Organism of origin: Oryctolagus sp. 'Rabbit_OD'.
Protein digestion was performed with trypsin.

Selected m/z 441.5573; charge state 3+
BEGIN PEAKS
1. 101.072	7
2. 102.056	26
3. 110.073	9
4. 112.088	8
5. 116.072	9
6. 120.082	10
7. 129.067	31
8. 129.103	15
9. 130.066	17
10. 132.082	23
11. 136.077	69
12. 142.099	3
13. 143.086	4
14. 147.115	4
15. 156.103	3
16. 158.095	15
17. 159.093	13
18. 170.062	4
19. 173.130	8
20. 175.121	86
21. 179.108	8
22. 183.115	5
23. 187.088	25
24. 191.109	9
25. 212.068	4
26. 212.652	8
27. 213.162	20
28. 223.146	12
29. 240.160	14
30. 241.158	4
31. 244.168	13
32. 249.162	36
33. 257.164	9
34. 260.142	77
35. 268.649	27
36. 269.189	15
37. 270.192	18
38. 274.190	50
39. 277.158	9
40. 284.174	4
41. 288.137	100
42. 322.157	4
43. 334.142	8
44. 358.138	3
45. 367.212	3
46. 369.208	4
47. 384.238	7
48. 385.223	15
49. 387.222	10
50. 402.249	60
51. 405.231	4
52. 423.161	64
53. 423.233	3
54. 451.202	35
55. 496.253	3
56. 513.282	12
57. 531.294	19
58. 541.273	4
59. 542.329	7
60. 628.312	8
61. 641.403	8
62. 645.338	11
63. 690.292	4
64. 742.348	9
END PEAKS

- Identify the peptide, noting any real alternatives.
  {"TWYINNEQVR": 0.99}

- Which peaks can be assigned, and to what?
  * 101.072 = imm(Q)
* 102.056 = imm(E)
* 112.088 = imm(R-NH3)
* 136.077 = imm(Y)
* 158.095 = y1-NH3
* 159.093 = imm(W)
* 175.121 = y1
* 249.162 = internal-YI-CO
* 257.164 = y2-NH3
* 260.142 = a2
* 274.190 = y2
* 277.158 = internal-YI
* 288.137 = b2
* 358.138 = internal-NNE
* 384.238 = y3-H2O
* 385.223 = y3-NH3
* 402.249 = y3
* 451.202 = b3
* 513.282 = y4-H2O
* 531.294 = y4
* 628.312 = y5-NH3
* 645.338 = y5